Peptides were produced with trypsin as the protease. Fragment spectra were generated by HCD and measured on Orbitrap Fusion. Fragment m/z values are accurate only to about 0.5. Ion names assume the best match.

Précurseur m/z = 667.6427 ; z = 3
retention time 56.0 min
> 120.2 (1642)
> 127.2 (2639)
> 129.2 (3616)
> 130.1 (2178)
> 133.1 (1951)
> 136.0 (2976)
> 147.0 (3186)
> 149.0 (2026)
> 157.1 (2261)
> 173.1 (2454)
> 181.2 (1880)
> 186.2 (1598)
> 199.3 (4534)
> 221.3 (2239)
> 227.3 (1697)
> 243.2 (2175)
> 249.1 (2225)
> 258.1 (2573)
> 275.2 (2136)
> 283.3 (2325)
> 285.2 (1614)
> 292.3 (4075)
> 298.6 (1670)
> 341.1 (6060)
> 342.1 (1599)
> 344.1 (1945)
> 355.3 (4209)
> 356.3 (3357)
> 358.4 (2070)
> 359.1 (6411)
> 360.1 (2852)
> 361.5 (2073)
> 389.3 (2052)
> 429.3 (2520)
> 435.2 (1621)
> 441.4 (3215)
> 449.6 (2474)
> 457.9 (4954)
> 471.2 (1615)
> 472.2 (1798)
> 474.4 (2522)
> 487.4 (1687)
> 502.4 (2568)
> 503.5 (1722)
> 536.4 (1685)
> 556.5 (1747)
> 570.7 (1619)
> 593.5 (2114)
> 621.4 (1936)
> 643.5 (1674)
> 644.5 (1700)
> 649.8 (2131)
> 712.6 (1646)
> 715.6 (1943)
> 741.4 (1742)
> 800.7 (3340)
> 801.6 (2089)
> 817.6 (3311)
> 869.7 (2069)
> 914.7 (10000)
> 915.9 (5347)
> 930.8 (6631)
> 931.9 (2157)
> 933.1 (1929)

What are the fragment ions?
147.0: y1 +K, 441.4: y3 +FF, 221.3: y3++, 556.5: y4 +D, 817.6: y6 +C(+57.02)T, 914.7: y7 +P, 457.9: y7++, 227.3: b2 +LI, 355.3: b3 +Q, 715.6: b6 +NMD, 129.2: y1-H2O, 199.3: a2, 120.2: imm F, 915.9: y7 M+1

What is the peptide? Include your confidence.
LIQNMDATAEPC(+57.02)TDFFK, 0.99

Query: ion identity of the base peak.
Peak m/z 914.7 -> y7: the last 7 residues (PCTDFFK), charge 1+.